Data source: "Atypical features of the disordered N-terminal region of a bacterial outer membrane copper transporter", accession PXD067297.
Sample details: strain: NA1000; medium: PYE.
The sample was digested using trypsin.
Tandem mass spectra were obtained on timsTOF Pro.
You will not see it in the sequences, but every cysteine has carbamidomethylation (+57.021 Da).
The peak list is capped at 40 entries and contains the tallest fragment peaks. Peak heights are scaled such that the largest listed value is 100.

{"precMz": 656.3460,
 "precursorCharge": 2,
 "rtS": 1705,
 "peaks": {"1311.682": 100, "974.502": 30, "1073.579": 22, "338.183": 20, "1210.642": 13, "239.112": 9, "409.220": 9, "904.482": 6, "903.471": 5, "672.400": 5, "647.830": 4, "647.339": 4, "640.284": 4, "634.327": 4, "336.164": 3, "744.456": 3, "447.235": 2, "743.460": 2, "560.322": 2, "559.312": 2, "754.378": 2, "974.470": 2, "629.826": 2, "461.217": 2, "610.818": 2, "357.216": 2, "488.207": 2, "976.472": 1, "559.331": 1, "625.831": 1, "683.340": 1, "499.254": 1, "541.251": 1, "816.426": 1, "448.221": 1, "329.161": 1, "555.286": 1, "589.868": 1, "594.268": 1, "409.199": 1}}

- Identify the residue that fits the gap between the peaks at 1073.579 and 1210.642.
  The observed gap, 137.063, agrees with the residue mass of histidine (H), 137.059.

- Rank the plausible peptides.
  * THVACALLEAAR - 99%

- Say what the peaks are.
  1311.682 is precursor, 974.502 is y9, 1073.579 is y10, 338.183 is b3, 1210.642 is y11, 239.112 is b2, 409.220 is b4, 904.482 is y8 M+1, 903.471 is y8, 672.400 is y6, 647.830 is precursor-NH3^2, 647.339 is precursor-H2O^2, 640.284 is b6, 559.312 is y5

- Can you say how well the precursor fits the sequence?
  The expected m/z is 656.3455, making the error +0.7 ppm.

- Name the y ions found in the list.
  y5, y6, y8, y9, y10 and y11.

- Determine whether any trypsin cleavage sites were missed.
  None present.